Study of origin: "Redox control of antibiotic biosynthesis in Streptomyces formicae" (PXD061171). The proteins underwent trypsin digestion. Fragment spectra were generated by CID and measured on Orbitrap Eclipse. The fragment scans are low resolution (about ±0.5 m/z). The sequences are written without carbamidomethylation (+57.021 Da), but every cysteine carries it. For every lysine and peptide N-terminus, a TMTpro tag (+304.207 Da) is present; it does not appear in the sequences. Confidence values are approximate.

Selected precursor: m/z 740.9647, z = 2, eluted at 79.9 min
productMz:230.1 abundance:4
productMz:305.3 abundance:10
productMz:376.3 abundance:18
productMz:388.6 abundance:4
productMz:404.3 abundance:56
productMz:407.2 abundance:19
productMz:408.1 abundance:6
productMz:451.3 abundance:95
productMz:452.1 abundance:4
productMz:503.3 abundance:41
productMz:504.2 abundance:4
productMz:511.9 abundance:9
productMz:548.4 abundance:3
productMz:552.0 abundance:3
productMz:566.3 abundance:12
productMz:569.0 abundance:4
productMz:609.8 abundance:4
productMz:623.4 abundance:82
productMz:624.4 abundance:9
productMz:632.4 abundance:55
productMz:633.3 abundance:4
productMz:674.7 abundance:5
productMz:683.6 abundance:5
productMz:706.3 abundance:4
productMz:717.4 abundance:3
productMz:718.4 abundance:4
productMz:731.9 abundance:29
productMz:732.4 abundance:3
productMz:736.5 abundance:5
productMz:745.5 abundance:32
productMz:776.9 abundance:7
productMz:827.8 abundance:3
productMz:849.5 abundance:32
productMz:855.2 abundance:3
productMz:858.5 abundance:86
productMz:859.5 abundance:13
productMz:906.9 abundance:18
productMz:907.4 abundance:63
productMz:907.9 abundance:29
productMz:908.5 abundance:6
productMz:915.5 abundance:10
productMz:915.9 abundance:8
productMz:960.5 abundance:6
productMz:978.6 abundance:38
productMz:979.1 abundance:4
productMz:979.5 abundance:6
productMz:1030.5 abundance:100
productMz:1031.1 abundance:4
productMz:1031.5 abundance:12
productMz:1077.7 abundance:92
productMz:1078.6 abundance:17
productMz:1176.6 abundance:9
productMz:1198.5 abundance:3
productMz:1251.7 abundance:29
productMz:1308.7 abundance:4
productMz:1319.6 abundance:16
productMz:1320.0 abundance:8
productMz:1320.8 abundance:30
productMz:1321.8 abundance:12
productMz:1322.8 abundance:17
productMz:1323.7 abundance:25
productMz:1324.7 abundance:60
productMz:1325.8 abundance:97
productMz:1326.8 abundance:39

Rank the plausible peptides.
  VVELIGDK: high, 99%

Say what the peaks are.
a1+ = 376.3, b1+ = 404.3, y1+ = 451.3, b2+ = 503.3, b2+ isotope = 504.2, y2-H2O+ = 548.4, y2+ = 566.3, y3+ = 623.4, y3+ isotope = 624.4, b3+ = 632.4, b3+ isotope = 633.3, y4-H2O+ = 718.4, prec-H2O++ = 731.9, y4+ = 736.5, b4+ = 745.5, y5+ = 849.5, b5+ = 858.5, b5+ isotope = 859.5, b6+ = 915.5, y6-H2O+ = 960.5, y6+ = 978.6, b7+ = 1030.5, y7+ = 1077.7, y7+ isotope = 1078.6

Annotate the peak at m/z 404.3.
At m/z 404.3 the ion is b1+, which denotes the first residue (V), charge 1+.

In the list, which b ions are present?
b1, b2, b3, b4, b5, b6 and b7.

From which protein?
O-methyltransferase, family 2 (KY5_6801, A0A291QJB7), residues 34 to 41.